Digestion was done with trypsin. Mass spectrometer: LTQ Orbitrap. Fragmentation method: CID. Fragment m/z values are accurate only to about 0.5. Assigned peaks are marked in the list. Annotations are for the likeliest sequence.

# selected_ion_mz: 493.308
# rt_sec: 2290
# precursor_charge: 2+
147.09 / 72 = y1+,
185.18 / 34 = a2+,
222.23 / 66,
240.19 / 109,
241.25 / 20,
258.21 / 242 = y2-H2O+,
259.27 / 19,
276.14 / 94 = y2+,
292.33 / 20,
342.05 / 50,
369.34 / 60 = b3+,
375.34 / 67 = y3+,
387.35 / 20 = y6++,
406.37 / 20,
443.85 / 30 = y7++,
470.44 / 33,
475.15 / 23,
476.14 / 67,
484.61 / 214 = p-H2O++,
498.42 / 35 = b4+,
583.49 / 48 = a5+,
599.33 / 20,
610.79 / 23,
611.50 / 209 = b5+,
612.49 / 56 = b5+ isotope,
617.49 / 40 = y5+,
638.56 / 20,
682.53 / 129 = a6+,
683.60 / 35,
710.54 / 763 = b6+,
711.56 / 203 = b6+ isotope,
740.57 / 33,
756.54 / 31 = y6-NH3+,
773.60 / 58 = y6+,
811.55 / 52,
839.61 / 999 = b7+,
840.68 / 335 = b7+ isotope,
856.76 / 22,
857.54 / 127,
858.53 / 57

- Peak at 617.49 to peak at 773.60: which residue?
  That is a gap of 156.11, so it matches arginine (R) (residue mass 156.10).

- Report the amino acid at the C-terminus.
  Lysine, K.

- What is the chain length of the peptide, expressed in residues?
  Residue count: 8.

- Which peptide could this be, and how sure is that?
  VIREIVEK 99%

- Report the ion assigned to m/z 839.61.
  Ion b7+ is the peak at m/z 839.61: the first 7 residues (VIREIVE), charge 1+.

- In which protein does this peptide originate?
  Polyribonucleotide nucleotidyltransferase (pnp, B5ZW24, Rhizobium leguminosarum), residues 576 to 583.

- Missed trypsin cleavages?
  1 left uncut: after R3.